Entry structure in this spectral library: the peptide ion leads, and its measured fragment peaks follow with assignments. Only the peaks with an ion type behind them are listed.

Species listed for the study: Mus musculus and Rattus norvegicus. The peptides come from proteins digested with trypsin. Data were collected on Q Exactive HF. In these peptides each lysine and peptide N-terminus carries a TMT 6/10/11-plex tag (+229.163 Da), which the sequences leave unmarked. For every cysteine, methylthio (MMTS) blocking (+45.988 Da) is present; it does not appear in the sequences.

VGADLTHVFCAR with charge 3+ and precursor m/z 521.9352
110.071/999 <H immonium>
112.087/46 <R-NH3 immonium>
120.080/162 <F immonium>
158.091/138 <y(1)-NH3>
175.118/225 <y(1)>
193.045/45 <int(CA-CO)>
209.138/177 <int(HV-CO)>
219.148/70 <int(VF-CO)>
221.040/38 <int(CA)>
221.102/29 <int(TH-H2O)>
229.128/62 <y(2)-NH3>
230.169/407 <tag ion>
237.133/93 <int(HV)>
239.112/64 <int(TH)>
246.154/35 <y(2)>
247.143/49 <int(VF)>
269.076/42 <int(FC-CO)>
297.070/33 <int(FC)>
301.242/132 <a(1)>
329.236/126 <b(1)>
378.124/65 <y(3)-NH3>
386.257/132 <b(2)>
389.675/183 <y(6)(2+)>
395.151/68 <y(3)>
429.299/85 <a(3)>
440.199/41 <y(7)(2+)>
453.252/56 <b(7)-H2O(2+)>
457.295/133 <b(3)>
462.261/89 <b(7)(2+)>
511.792/38 <b(8)(2+)>
525.192/31 <y(4)-NH3>
542.218/495 <y(4)>
572.321/916 <b(4)>
641.286/518 <y(5)>
685.404/247 <b(5)>
758.457/49 <a(6)>
768.441/183 <b(6)-H2O>
778.345/204 <y(6)>
786.451/323 <b(6)>
879.387/58 <y(7)>
P(correct): 99%

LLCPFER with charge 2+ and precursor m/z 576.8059
112.086/72 <R-NH3 immonium>
120.080/258 <F immonium>
158.091/110 <y(1)-NH3>
175.118/528 <y(1)>
217.132/228 <int(PF-CO)>
230.169/999 <tag ion>
245.127/82 <int(PF)>
247.055/31 <int(CP)>
249.122/47 <int(FE-CO)>
277.116/53 <int(FE)>
287.133/87 <y(2)-NH3>
315.257/324 <a(1)>
343.252/657 <b(1)>
374.168/64 <int(PFE)>
428.341/53 <a(2)>
434.200/29 <y(3)-NH3>
456.335/492 <b(2)>
531.253/88 <y(4)-NH3>
548.280/89 <y(4)>
605.331/595 <b(3)>
697.277/88 <y(5)>
702.388/27 <b(4)>
810.358/203 <y(6)>
821.458/70 <a(5)>
849.453/168 <b(5)>
950.494/61 <a(6)>
978.498/134 <b(6)>
P(correct): 99%

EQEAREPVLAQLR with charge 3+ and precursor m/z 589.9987
112.086/181 <R-NH3 immonium>
158.091/224 <y(1)-NH3>
169.132/238 <int(PV-CO)>
175.118/563 <y(1)>
197.127/312 <int(PV)>
200.102/73 <int(AQ)>
230.169/999 <tag ion>
271.175/96 <y(2)-NH3>
331.215/163 <a(1)>
359.211/377 <b(1)>
381.247/64 <int(PVLA)>
422.227/280 <b(5)(2+)>
459.275/187 <a(2)>
478.235/79 <b(6)-NH3(2+)>
486.747/197 <b(6)(2+)>
487.271/122 <b(2)>
487.299/80 <y(4)>
535.276/81 <b(7)(2+)>
576.842/648 <y(10)(2+)>
584.808/57 <b(8)(2+)>
588.317/175 <a(3)>
600.379/168 <y(5)>
616.311/593 <b(3)>
641.352/198 <b(9)(2+)>
676.870/202 <b(10)(2+)>
687.346/87 <b(4)>
705.385/60 <y(12)(2+)>
740.896/358 <b(11)(2+)>
796.500/401 <y(7)>
797.431/64 <b(12)(2+)>
826.420/97 <b(5)-NH3>
925.540/93 <y(8)>
955.464/99 <b(6)-NH3>
P(correct): 99%

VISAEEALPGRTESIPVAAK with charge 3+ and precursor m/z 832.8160
112.086/29 <R-NH3 immonium>
230.169/999 <tag ion>
268.164/44 <int(LPG)>
301.241/185 <a(1)>
329.236/207 <b(1)>
376.273/134 <y(1)>
442.320/102 <b(2)>
518.346/41 <y(3)>
529.352/65 <b(3)>
714.466/111 <y(5)>
729.429/105 <b(5)>
819.986/58 <y(14)(2+)>
858.470/63 <b(6)>
914.582/40 <y(7)>
929.510/61 <b(7)>
1042.597/42 <b(8)>
P(correct): 99%